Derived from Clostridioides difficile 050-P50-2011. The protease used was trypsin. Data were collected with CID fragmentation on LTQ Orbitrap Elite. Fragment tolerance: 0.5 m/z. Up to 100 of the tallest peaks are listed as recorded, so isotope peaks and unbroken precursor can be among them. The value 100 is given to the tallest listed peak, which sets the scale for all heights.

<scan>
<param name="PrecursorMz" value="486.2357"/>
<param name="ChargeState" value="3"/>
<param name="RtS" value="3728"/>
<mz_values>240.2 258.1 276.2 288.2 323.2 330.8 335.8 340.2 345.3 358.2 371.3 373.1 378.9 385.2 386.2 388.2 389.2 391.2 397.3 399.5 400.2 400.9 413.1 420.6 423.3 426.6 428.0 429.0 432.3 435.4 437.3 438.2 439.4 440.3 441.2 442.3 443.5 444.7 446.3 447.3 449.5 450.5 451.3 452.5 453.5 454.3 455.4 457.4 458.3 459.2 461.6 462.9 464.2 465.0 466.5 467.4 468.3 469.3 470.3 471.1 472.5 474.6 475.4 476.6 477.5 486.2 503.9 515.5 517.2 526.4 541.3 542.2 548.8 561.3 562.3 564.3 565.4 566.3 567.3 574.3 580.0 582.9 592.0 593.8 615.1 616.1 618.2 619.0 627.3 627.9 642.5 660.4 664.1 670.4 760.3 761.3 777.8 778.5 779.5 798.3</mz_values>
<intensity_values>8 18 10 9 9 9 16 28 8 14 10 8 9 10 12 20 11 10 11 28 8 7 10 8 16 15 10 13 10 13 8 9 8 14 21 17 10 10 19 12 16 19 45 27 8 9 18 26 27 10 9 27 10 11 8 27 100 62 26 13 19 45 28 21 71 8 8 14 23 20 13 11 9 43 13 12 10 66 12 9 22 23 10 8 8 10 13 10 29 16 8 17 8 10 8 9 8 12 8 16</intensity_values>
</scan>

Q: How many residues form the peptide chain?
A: 11 amino acid residues.

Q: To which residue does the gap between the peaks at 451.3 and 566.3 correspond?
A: Observed 115.0, residue mass 115.0, matched to aspartate (D).

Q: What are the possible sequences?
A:
1) EYLEENLDYLR 99%

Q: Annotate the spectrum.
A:
  288.2 y_2
  451.3 y_3
  566.3 y_4
  397.3 y_6(2+)
  526.4 y_8(2+)
  582.9 y_9(2+)
  446.3 b_7(2+)
  503.9 b_8(2+)
  567.3 y_4 13C

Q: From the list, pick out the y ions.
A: y2, y3, y4, y6, y8 and y9.